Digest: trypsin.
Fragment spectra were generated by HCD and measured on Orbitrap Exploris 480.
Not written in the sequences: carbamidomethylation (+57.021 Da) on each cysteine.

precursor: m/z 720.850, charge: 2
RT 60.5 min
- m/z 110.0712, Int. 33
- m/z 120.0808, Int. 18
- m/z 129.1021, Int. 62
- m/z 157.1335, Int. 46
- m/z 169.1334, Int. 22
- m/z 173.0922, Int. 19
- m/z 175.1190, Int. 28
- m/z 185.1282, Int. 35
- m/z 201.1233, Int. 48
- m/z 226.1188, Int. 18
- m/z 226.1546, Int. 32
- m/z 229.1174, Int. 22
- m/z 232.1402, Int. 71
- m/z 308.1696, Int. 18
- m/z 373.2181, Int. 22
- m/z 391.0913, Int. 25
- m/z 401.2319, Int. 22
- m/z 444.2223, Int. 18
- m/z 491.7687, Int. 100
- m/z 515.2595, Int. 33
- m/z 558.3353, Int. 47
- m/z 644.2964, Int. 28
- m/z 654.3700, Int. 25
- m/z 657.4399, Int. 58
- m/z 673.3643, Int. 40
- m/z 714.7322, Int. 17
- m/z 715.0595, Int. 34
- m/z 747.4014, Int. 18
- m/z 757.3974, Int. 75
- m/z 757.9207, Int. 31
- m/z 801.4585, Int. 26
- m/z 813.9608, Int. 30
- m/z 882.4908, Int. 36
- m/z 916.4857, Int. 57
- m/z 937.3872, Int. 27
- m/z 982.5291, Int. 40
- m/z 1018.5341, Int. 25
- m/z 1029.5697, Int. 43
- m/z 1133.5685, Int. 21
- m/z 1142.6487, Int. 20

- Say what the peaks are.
  y1 +R 175.1190
y2 +G 232.1402
y4 +PD 444.2223
y5 +A 515.2595
y6 +E 644.2964
y7 +L 757.3974
y9 +PK 982.5291
y9^2+ 491.7687
b2 +DI 229.1174
a2 201.1233

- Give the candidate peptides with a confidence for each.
  DIDDPKLEAPDGR (0.99)
Likely also present: EAPVHLSNVAIIDKDGKPTR, charge 3, m/z 720.73; its peaks: y3 373.2181, y5 558.3353, y6 673.3643, y7 801.4585, y8 916.4857, b10 1018.5341, y9 1029.5697, y10 1142.6487